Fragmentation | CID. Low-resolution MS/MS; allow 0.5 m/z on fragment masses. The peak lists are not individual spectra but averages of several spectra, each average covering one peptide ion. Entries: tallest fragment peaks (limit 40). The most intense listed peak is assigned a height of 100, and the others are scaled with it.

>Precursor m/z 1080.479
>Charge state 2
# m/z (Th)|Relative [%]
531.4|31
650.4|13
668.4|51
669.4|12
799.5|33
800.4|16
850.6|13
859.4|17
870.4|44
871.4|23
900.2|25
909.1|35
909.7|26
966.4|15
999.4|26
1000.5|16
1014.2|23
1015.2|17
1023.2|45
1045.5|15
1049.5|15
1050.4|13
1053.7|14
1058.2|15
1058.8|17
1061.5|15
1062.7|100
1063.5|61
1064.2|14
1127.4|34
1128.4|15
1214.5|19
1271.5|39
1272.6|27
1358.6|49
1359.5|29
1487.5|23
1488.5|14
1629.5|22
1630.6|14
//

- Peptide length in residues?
  Residue count: 21.

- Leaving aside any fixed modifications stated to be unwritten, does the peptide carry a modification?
  Modifications to report: none.

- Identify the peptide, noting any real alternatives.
  DLDVTEESGSGAEAMHTGTPR - 99%

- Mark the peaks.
  531.4 [y_5+] | 668.4 [y_6+ +H] | 799.5 [y_7+ +M] | 870.4 [y_8+ +A] | 999.4 [y_9+ +E] | 1127.4 [y_11+ +GA] | 1214.5 [y_12+ +S] | 1271.5 [y_13+ +G] | 1358.6 [y_14+ +S] | 1487.5 [y_15+ +E] | 859.4 [y_17++ +TE] | 909.1 [y_18++ +V] | 966.4 [y_19++ +D] | 1023.2 [y_20++ +L] | 1629.5 [b_16+] | 650.4 [y_6-H2O+] | 669.4 [y_6+ isotope] | 800.4 [y_7+ isotope] | 1000.5 [y_9+ isotope] | 1128.4 [y_11+ isotope] | 1272.6 [y_13+ isotope] | 1359.5 [y_14+ isotope] | 1488.5 [y_15+ isotope] | 1630.6 [b_16+ isotope]

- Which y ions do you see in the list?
  y5, y6, y7, y8, y9, y11, y12, y13, y14, y15, y17, y18, y19 and y20.

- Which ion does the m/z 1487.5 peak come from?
  What appears at m/z 1487.5 is y_15+, namely the last 15 residues (ESGSGAEAMHTGTPR), charge 1+.